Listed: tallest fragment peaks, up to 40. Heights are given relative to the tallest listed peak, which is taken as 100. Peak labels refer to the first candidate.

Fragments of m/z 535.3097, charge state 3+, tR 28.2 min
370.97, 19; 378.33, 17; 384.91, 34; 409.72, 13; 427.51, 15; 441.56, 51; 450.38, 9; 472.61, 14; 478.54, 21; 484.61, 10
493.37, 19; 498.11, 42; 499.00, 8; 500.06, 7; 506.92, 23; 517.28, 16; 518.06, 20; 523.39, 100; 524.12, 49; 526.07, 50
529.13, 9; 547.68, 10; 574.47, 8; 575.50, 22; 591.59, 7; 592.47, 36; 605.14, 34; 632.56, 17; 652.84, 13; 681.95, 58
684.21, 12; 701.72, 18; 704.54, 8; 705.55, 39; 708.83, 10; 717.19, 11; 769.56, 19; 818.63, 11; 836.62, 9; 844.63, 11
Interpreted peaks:
378.33: y3
493.37: y4
592.47: y5
705.55: y6
818.63: y7
478.54: y8++
632.56: y11++
681.95: y12++
450.38: b8++
384.91: b7-H2O++
441.56: b8-H2O++
605.14: b11-H2O++
409.72: y7++ or b11+++
498.11: b9-H2O++ or y9-H2O++
506.92: y9++ or b9++
574.47: y5-H2O or b5-H2O
575.50: y10++ or y5-NH3
Peptide matches: {"QLVNHGHILVDGK[+8.0142]R[+10.0083]": "99%"}
Chemical formula: C57[13C]12H116N18[15N]6O19
Precursor mass error: -0.0 ppm
Matched intensity: 51%
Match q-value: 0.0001
Protein match: Small ribosomal subunit protein uS4 (rpsD, A6QHQ3)
Species: Staphylococcus aureus
Observed mass: 1602.907 Da

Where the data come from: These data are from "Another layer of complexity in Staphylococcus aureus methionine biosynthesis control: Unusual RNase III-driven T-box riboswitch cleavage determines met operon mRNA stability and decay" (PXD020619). Material from Staphylococcus aureus subsp. aureus str. Newman was analysed. The digest was prepared with trypsin. Dissociation method: CID. Low-resolution MS/MS; allow 0.5 m/z on fragment masses.